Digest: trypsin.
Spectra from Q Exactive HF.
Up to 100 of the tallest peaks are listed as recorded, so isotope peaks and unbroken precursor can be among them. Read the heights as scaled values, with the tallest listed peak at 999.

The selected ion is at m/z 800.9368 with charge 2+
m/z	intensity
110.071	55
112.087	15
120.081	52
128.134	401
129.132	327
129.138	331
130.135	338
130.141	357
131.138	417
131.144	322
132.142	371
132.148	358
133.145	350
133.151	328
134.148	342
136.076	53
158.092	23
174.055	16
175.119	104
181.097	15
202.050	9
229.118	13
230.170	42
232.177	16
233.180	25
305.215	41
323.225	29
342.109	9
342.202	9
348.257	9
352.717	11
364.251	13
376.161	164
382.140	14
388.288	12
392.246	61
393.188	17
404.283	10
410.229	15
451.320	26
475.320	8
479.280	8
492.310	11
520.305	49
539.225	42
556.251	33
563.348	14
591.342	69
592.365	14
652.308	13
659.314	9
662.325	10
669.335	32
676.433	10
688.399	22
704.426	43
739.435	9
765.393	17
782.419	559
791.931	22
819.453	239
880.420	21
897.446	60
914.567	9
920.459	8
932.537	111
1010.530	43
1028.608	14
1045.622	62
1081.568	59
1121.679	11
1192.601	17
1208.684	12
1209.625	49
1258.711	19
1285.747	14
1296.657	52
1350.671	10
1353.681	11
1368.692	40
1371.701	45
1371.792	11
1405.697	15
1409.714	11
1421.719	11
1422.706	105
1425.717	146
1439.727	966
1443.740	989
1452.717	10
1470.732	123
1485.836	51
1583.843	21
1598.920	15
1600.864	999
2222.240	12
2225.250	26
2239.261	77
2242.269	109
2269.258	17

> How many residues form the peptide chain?
10 residues in total.

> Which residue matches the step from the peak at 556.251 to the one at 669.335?
The difference is 113.084, which corresponds to leucine or isoleucine (L/I), residue mass 113.084.

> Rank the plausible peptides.
(+304.21)-SQAIDLLYW(+31.99)R
Probability correct: 0.90

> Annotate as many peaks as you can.
1600.86: p+
782.42: y5+
131.14: tag reporter
128.13: tag reporter
132.14: tag reporter
132.15: tag reporter
130.14: tag reporter
133.15: tag reporter
134.15: tag reporter
130.14: tag reporter
129.14: tag reporter
133.15: tag reporter
129.13: tag reporter
131.14: tag reporter
819.45: b5+
376.16: y2-NH3+
932.54: b6+
175.12: y1+
591.34: b3+
1045.62: b7+
392.25: b1+
897.45: y6+
1081.57: y8+
136.08: immonium Y
520.31: b2+
1209.63: y9+
704.43: b4+
1010.53: y7+
539.23: y3-NH3+
305.22: cleaved tag
556.25: y3+
669.34: y4+
158.09: y1-NH3+
791.93: p-H2O++
880.42: y6-NH3+
393.19: y2+
1192.60: y9-NH3+
765.39: y5-NH3+
112.09: immonium R-NH3
563.35: a3+
364.25: a1+
652.31: y4-NH3+
1208.68: b8+
1409.71: b9-NH3+
492.31: a2+
676.43: a4+
342.20: int. IDL

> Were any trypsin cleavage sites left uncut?
No.

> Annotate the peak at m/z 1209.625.
m/z 1209.625 is identified as y9+, representing the last 9 residues (QAIDLLYWR), charge 1+.

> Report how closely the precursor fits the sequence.
m/z calculated: 800.9363. Resulting error: +0.6 ppm.